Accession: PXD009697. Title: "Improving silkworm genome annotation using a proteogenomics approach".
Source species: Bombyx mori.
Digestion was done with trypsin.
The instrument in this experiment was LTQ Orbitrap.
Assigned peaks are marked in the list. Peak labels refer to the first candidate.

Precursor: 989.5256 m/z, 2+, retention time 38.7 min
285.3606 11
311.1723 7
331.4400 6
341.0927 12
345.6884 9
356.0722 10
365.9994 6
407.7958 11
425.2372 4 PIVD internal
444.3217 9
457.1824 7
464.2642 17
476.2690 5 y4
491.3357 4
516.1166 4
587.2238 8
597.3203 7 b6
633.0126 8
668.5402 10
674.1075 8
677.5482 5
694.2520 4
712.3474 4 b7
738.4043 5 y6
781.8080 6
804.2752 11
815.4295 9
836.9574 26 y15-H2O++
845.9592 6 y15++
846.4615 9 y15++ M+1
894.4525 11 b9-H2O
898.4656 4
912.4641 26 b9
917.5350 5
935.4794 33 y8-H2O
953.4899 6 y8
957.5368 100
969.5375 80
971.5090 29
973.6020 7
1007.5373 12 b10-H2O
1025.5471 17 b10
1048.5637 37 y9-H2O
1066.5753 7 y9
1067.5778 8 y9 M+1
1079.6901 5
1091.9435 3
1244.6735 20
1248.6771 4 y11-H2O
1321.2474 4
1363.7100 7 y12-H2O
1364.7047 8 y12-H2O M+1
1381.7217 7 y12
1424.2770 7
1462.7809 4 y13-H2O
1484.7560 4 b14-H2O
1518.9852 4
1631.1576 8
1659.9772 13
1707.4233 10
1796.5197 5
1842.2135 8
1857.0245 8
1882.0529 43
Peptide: GTEPIVDSIINTYVETVK
Reliability: good, 90%
Mods: none
Elemental formula: C88H144N20O31
Calculated mass: 1977.0306 Da
Error: +3.0 ppm
Cleavages seen: 7 of 17
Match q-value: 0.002
Order not fixed by the main ion series: G1-E3, P4-V6, S8-I9, N11-T12, Y13-V14, E15-K18